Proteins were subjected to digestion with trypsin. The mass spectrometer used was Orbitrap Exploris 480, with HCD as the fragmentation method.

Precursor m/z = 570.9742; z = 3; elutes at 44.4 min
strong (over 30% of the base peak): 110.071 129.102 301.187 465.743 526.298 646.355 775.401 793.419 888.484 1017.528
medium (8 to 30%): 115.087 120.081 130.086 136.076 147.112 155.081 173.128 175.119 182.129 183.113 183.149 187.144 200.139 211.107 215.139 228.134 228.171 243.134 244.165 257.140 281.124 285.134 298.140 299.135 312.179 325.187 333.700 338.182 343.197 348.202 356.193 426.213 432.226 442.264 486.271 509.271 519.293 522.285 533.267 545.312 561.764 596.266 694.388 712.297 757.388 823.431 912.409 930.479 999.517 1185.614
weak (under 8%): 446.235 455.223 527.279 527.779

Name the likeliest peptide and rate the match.
VKPSNPAELETLMGPK, probability 99%

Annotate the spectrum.
147.112 is y1, 244.165 is y2, 301.187 is y3, 432.226 is y4, 545.312 is y5, 646.355 is y6, 775.401 is y7, 888.484 is y8, 1017.528 is y9, 509.271 is y9++, 1185.614 is y11, 228.171 is b2, 526.298 is b5, 312.179 is b6++, 694.388 is b7, 823.431 is b8, 129.102 is y1-H2O, 130.086 is y1-NH3, 757.388 is y7-H2O, 999.517 is y9-H2O, 281.124 is internal-PSN-H2O, 298.140 is internal-PAE, 299.135 is internal-PSN, 596.266 is internal-PSNPAE

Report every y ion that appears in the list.
y1, y2, y3, y4, y5, y6, y7, y8, y9 and y11.

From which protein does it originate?
Glycine cleavage system H protein (BnaC05g28570D, A0A078H4F2, Brassica napus), residues 138 to 153 (not unique: other genes encoding it, 2).

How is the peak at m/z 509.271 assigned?
That's y9++ at m/z 509.271, in other words the last 9 residues (ELETLMGPK), charge 2+.